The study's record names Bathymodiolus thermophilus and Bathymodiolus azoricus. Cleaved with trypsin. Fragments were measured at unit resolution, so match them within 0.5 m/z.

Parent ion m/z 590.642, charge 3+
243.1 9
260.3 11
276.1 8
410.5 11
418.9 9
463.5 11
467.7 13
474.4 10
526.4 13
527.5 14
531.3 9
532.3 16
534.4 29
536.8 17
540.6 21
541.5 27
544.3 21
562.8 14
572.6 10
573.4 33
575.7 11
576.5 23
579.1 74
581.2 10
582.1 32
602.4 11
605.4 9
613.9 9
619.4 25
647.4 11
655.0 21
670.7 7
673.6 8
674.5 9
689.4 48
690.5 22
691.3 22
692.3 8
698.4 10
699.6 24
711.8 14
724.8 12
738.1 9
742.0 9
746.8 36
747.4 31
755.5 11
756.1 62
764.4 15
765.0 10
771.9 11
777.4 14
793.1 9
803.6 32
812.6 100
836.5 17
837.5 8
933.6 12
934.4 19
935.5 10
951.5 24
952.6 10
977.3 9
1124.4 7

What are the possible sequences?
1. NQSTLFQDFSQTILK, probability 0.99

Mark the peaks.
b14++	812.6
b13++	756.1
y6	689.4
b13-H2O++	746.8
b14-H2O++	803.6
b9++	541.5
y8	951.5
b12++	699.6
y6 13C	690.5
b5	544.3
b8	934.4
y7	836.5
y13++	764.4
y5	602.4
y2	260.3
b8 13C	935.5
y8 13C	952.6
y4	474.4
y7++	418.9
b2	243.1
y10++	613.9
y7 13C	837.5
y11++	670.7

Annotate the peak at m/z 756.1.
Peak at m/z 756.1, assigned b13++: the first 13 residues (NQSTLFQDFSQTI), charge 2+.

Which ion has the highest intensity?
The peak at m/z 812.6 belongs to b14++, i.e. the first 14 residues (NQSTLFQDFSQTIL), charge 2+.

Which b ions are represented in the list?
b2, b5, b8, b9, b12, b13 and b14.